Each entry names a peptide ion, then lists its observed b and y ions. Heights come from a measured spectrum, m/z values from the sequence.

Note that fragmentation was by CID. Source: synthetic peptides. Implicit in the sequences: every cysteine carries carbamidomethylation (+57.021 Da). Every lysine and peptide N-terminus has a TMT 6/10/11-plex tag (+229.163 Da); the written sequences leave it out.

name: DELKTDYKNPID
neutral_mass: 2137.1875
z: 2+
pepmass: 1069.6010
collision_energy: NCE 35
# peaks
{345.197, 3} "b1"
{474.240, 3} "b2"
{580.832, 2} "b6^2"
{587.324, 2} "b3"
{776.443, 3} "y9^2"
{815.482, 4} "y5"
{832.985, 9} "y10^2"
{840.992, 16} "b8^2"
{898.014, 100} "b9^2"
{944.582, 12} "b4"
{946.540, 16} "b10^2"
{978.546, 50} "y6"
{1003.082, 33} "b11^2"
{1045.629, 3} "b5"
{1093.573, 4} "y7"
{1160.656, 62} "b6"
{1194.620, 7} "y8"
{1323.720, 4} "b7"
{1551.878, 2} "y9"
{1664.962, 2} "y10"
{1680.978, 2} "b8"
{1794.005, 3} "y11"
{1795.021, 4} "b9"
$$$$

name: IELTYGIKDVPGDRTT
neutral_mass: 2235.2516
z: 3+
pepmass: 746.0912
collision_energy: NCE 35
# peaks
{343.254, 21} "b1"
{377.214, 45} "y3"
{472.297, 41} "b2"
{492.241, 4} "y4"
{549.263, 6} "y5"
{585.381, 22} "b3"
{609.338, 13} "y9^2"
{646.315, 54} "y6"
{665.880, 8} "y10^2"
{686.429, 33} "b4"
{688.931, 28} "b8^2"
{694.391, 13} "y11^2"
{745.384, 14} "y7"
{775.922, 15} "y12^2"
{795.979, 82} "b10^2"
{826.446, 19} "y13^2"
{844.505, 5} "b11^2"
{849.492, 12} "b5"
{860.411, 13} "y8"
{873.016, 4} "b12^2"
{882.988, 21} "y14^2"
{906.513, 23} "b6"
{930.530, 100} "b13^2"
{947.510, 26} "y15^2"
{1008.580, 8} "b14^2"
{1019.597, 19} "b7"
{1217.669, 4} "y9"
{1387.774, 3} "y11"
$$$$

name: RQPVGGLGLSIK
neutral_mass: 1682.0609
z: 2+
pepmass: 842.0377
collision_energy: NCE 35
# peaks
{376.276, 68} "y1"
{386.271, 11} "b1"
{430.294, 5} "y6^2"
{458.805, 2} "y7^2"
{469.293, 5} "b7^2"
{487.316, 2} "y8^2"
{489.360, 14} "y2"
{497.803, 9} "b8^2"
{514.330, 7} "b2"
{576.392, 14} "y3"
{585.376, 7} "y10^2"
{597.861, 14} "b10^2"
{649.406, 9} "y11^2"
{654.404, 9} "b11^2"
{689.476, 9} "y4"
{710.451, 18} "b4"
{746.497, 18} "y5"
{767.473, 14} "b5"
{824.494, 100} "b6"
{859.581, 7} "y6"
{916.603, 5} "y7"
{937.578, 9} "b7"
{973.624, 14} "y8"
{994.600, 5} "b8"
{1072.693, 5} "y9"
{1107.684, 7} "b9"
{1169.745, 27} "y10"
{1194.716, 9} "b10"
{1297.804, 7} "y11"
{1307.800, 25} "b11"
$$$$

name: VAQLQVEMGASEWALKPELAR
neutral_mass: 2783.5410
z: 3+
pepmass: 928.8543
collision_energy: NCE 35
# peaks
{329.239, 11} "b1"
{359.240, 17} "y3"
{400.276, 14} "b2"
{471.800, 11} "y6^2"
{488.283, 9} "y4"
{528.334, 31} "b3"
{585.336, 63} "y5"
{641.418, 20} "b4"
{656.901, 23} "y9^2"
{721.422, 14} "y10^2"
{764.938, 17} "y11^2"
{769.477, 51} "b5"
{800.456, 17} "y12^2"
{868.545, 23} "b6"
{894.487, 46} "y14^2"
{942.593, 23} "y6"
{959.009, 17} "y15^2"
{997.588, 31} "b7"
{1008.543, 14} "y16^2"
{1055.677, 29} "y7"
{1072.572, 29} "y17^2"
{1100.614, 100} "b16^2"
{1126.715, 29} "y8"
{1128.628, 26} "b8"
{1149.140, 11} "b17^2"
{1185.650, 29} "b9"
{1193.144, 11} "y19^2"
{1213.661, 46} "b18^2"
{1228.662, 46} "y20^2"
{1256.687, 17} "b10"
{1270.203, 23} "b19^2"
{1305.722, 29} "b20^2"
{1312.794, 17} "y9"
{1343.719, 9} "b11"
{1441.836, 9} "y10"
{1472.762, 9} "b12"
{1528.869, 9} "y11"
{1599.906, 6} "y12"
{1656.927, 6} "y13"
{1658.841, 3} "b13"
{1729.878, 3} "b14"
{1787.968, 3} "y14"
{1842.962, 9} "b15"
$$$$

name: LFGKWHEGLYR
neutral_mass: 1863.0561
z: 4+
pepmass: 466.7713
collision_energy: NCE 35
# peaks
{175.119, 6} "y1"
{320.828, 2} "y7^3"
{338.182, 8} "y2"
{343.254, 4} "b1"
{387.698, 15} "y6^2"
{409.918, 51} "b6^3"
{439.914, 2} "y8^3"
{451.266, 9} "y3"
{452.805, 100} "b4^2"
{452.932, 89} "b7^3"
{471.940, 13} "b8^3"
{480.738, 2} "y7^2"
{490.323, 15} "b2"
{508.288, 87} "y4"
{509.634, 32} "b9^3"
{545.844, 100} "b5^2"
{547.344, 17} "b3"
{563.989, 13} "b10^3"
{614.374, 38} "b6^2"
{637.330, 70} "y5"
{774.389, 8} "y6"
$$$$

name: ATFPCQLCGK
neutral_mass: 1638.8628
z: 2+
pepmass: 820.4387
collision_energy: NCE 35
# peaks
{301.207, 12} "b1"
{376.276, 4} "y1"
{402.255, 22} "b2"
{433.297, 11} "y2"
{546.281, 8} "y7^2"
{549.323, 32} "b3"
{593.328, 21} "y3"
{619.815, 3} "y8^2"
{646.376, 1} "b4"
{706.412, 15} "y4"
{806.407, 3} "b5"
{834.471, 6} "y5"
{934.465, 11} "b6"
{994.501, 7} "y6"
{1047.549, 9} "b7"
{1091.554, 100} "y7"
{1207.580, 5} "b8"
{1238.622, 17} "y8"
{1264.602, 2} "b9"
{1339.670, 16} "y9"
$$$$

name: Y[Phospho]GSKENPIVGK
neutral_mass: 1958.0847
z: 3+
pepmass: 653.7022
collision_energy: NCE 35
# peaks
{371.755, 2} "y5^2"
{376.276, 10} "y1"
{433.297, 51} "y2"
{473.200, 12} "b1"
{487.759, 13} "b4^2"
{530.221, 3} "b2"
{532.366, 70} "y3"
{552.281, 40} "b5^2"
{609.302, 100} "b6^2"
{617.253, 3} "b3"
{645.450, 9} "y4"
{657.828, 7} "b7^2"
{671.927, 4} "y8^2"
{714.370, 72} "b8^2"
{715.443, 19} "y9^2"
{742.502, 85} "y5"
{743.953, 42} "y10^2"
{763.905, 48} "b9^2"
{792.415, 7} "b10^2"
{856.545, 28} "y6"
{985.588, 5} "y7"
{1103.554, 3} "b5"
{1217.597, 4} "b6"
$$$$